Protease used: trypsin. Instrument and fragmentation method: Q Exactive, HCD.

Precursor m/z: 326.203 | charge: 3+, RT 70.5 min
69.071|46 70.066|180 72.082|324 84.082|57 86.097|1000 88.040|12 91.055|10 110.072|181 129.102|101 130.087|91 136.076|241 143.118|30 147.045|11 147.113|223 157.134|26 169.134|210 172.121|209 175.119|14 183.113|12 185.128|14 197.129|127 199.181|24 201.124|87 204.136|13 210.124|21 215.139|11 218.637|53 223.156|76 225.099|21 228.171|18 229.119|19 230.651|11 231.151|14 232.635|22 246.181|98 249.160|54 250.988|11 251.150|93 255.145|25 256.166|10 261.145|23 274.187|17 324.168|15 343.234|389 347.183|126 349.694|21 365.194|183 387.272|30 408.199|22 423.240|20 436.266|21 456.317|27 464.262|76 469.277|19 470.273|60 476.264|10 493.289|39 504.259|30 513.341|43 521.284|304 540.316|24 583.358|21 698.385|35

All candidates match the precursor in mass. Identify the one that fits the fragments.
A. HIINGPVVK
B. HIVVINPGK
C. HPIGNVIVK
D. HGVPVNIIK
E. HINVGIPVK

It's E: HINVGIPVK. How many b and y ions match? 3 for A, 3 for B, 2 for C, 1 for D and 12 for E.

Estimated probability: 0.99
Peak assignments:
  147.113 y1 +K
  246.181 y2 +V
  343.234 y3 +P
  172.121 y3(2+)
  456.317 y4 +I
  513.341 y5 +G
  251.150 b2 +HI
  365.194 b3 +N
  464.262 b4 +V
  232.635 b4(2+)
  521.284 b5 +G
  261.145 b5(2+)
  129.102 y1-18
  130.087 y1-17
  228.171 y2-18
  347.183 b3-18
  504.259 b5-17
  223.156 a2
  436.266 a4
  493.289 a5
  169.134 internal-PV-28
  197.129 internal-PV
  70.066 P immonium
  72.082 V immonium
  84.082 K-17 immonium
  86.097 L/I immonium
  110.072 H immonium